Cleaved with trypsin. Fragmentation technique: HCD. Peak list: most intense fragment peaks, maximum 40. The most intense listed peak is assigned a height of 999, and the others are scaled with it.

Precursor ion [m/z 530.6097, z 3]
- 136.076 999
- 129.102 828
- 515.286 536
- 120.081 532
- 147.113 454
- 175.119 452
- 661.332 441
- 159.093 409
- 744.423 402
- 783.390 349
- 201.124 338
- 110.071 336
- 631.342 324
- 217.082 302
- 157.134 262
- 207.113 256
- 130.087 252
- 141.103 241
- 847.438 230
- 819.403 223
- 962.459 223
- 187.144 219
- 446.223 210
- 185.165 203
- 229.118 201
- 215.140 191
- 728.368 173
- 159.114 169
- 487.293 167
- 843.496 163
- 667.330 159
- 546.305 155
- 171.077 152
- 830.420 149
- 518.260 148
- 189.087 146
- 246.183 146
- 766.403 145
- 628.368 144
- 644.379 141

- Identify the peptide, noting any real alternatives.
  KTGEVIDSVDNWVK, very high, 99%

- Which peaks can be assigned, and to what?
  129.10 y1-H2O; 130.09 y1-NH3; 147.11 y1; 159.09 Imm-W; 246.18 y2; 487.29 a5; 515.29 b5; 546.31 y4; 628.37 b6; 661.33 y5; 830.42 b8; 847.44 y7; 962.46 y8

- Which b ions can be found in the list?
  b5, b6 and b8.